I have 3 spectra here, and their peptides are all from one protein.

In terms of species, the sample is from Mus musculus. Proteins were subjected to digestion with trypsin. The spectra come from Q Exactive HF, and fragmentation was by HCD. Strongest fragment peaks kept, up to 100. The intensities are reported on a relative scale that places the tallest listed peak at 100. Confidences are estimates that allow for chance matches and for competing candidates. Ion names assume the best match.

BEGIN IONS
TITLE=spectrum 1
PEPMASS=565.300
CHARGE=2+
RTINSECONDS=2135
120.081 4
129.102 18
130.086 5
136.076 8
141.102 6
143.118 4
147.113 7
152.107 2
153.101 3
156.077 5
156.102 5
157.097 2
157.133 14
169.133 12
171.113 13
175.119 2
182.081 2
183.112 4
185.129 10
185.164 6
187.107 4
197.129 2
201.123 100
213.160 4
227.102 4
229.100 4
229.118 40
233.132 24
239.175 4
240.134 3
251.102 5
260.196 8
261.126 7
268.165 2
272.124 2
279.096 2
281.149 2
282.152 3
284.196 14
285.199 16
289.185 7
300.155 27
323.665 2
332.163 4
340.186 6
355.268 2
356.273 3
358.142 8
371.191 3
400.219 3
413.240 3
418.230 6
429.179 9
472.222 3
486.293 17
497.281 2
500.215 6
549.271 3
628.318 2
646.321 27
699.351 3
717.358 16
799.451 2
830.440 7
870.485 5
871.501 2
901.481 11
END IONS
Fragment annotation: 147.11 is y1 +K | 289.19 is y3 +AA | 418.23 is y4 +E | 549.27 is y5 +M | 646.32 is y6 +P | 323.67 is y6(2+) | 717.36 is y7 +A | 830.44 is y8 +L | 901.48 is y9 +A | 229.12 is b2 +DI | 300.16 is b3 +A | 413.24 is b4 +L | 129.10 is y1-H2O | 130.09 is y1-NH3 | 400.22 is y4-H2O | 628.32 is y6-H2O | 699.35 is y7-H2O | 201.12 is a2 | 157.13 is IA-CO internal | 185.13 is IA internal | 229.10 is PM internal | 272.12 is EAA internal | 358.14 is PME internal | 429.18 is APME internal | 500.22 is PMEAA internal
Rank 1: DIALAPMEAAK, very strong

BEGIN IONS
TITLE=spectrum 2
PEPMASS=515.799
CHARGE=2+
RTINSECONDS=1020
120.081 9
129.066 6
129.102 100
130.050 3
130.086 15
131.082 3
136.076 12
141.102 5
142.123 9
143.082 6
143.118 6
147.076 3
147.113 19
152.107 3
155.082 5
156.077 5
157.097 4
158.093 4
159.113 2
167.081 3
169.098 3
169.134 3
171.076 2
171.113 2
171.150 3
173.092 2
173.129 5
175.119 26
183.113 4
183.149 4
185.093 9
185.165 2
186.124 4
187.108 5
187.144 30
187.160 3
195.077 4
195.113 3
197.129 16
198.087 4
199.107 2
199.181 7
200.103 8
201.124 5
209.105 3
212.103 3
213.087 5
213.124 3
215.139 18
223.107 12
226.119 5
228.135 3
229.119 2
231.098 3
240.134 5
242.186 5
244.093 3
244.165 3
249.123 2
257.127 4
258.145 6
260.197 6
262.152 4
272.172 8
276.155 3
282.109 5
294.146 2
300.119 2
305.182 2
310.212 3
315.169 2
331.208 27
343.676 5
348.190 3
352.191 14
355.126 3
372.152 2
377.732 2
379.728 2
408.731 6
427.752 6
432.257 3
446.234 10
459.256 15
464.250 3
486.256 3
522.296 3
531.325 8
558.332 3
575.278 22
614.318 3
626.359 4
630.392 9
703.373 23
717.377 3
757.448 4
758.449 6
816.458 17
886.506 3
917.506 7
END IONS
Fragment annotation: 175.12 is y1 +R | 331.21 is y3 +GV | 446.23 is y4 +D | 575.28 is y5 +E | 703.37 is y6 +K | 352.19 is y6(2+) | 816.46 is y7 +L | 408.73 is y7(2+) | 917.51 is y8 +T | 459.26 is y8(2+) | 215.14 is b2 +IT | 158.09 is y1-NH3 | 343.68 is y6-NH3(2+) | 197.13 is b2-H2O | 310.21 is b3-H2O | 187.14 is a2 | 486.26 is LKED internal
Rank 1: ITLKEDGVR, very strong

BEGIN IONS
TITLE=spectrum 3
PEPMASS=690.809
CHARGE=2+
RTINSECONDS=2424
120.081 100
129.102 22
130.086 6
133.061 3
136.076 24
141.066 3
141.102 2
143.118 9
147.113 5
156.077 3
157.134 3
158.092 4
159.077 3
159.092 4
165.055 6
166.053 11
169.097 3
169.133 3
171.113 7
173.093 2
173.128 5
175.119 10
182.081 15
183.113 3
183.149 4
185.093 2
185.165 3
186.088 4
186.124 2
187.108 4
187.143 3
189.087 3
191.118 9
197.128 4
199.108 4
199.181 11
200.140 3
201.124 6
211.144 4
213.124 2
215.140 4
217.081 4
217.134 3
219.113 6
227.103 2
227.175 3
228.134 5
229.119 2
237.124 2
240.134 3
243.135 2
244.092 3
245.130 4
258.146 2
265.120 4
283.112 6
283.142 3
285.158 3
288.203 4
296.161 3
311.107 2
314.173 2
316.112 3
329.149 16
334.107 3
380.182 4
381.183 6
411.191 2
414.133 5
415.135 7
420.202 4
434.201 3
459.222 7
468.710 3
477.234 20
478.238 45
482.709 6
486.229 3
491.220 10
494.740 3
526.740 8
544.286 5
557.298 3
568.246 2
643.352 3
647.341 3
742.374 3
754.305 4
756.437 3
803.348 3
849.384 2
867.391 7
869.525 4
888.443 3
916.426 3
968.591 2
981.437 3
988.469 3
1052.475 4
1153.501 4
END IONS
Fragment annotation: 182.08 is y1 +Y | 329.15 is y2 +F | 311.11 is b2 +M[+15.9949]Y | 568.25 is b4 +KE | 754.31 is b6 +EG | 867.39 is b7 +L | 434.20 is b7(2+) | 981.44 is b8 +N | 491.22 is b8(2+) | 1052.48 is b9 +A | 526.74 is b9(2+) | 849.38 is b7-H2O | 482.71 is b8-NH3(2+) | 988.47 is b9-CH4SO | 283.11 is a2 | 285.16 is GLN internal | 316.11 is EEG internal | 120.08 is Imm-F | 136.08 is Imm-Y
Rank 1: M[+15.9949]YKEEGLNAFY, very strong

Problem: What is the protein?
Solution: Solute carrier family 25 member 3 (Slc25a3, Q8VEM8).

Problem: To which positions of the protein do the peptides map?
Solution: ITLKEDGVR (104-112), DIALAPMEAAK (172-182), MYKEEGLNAFY (202-212).

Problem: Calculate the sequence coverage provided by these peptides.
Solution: Covered residues: 31/357 (9%).